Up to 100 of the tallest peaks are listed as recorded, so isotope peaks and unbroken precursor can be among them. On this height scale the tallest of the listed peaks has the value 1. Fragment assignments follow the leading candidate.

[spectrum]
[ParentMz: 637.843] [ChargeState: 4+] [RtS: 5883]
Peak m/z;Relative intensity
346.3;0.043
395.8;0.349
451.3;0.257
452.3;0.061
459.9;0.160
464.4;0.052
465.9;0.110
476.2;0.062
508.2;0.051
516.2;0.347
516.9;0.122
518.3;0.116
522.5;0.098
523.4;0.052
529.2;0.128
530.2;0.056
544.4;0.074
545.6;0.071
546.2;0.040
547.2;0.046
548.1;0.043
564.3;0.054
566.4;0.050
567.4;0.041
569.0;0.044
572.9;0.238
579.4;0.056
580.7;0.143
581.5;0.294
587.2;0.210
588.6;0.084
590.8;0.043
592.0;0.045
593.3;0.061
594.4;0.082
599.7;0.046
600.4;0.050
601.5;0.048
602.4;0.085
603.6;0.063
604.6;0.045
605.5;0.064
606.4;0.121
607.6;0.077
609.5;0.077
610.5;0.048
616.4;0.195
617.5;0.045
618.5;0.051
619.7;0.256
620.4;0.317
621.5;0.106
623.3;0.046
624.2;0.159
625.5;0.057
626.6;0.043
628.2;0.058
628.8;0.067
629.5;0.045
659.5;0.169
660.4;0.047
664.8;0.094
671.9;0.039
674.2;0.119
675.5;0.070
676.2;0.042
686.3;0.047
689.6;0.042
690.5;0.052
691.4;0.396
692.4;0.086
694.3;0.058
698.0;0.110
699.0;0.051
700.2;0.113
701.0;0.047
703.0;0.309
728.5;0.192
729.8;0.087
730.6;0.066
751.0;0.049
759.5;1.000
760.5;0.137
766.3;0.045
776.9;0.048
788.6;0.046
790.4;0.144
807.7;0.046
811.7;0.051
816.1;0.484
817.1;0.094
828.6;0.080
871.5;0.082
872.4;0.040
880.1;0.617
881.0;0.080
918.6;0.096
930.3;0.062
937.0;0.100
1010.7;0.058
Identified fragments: 529.2: y4; 790.4: y6; 659.5: y10²⁺; 703.0: y11²⁺; 759.5: y12²⁺; 816.1: y13²⁺; 620.4: b3; 691.4: b4; 918.6: b6; 616.4: b9²⁺; 937.0: b14²⁺; 395.8: y6²⁺ or b5²⁺; 602.4: y9²⁺ or b3-H2O; 880.1: y14²⁺ or b13²⁺; 530.2: y4 isotope; 621.5: b3 isotope; 692.4: b4 isotope
Shortlist: {"[TMTpro]-TDVAVQIISNIYHNFPEQR": "99%"}
Mods: a TMTpro tag on the N-terminus
Chemical formula: C108[13C]7H179N29[15N]2O34
Intensity explained: 40%
Bond coverage: 9 of 18
Source protein: RNA helicase aquarius (AQR, O60306)
Residues: 830-848
Measured neutral mass: 2547.343 Da
Stretches of unproven order: T1-V3, V5-Q6, N10-H13, P16-R19

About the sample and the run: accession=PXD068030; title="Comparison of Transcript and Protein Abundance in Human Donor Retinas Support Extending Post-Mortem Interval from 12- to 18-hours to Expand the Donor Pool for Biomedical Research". In terms of species, the sample is from Homo sapiens. Protease for the digest: trypsin. The peptide ions were fragmented by CID; the mass spectrometer was Orbitrap Eclipse. Fragment m/z values are accurate only to about 0.5.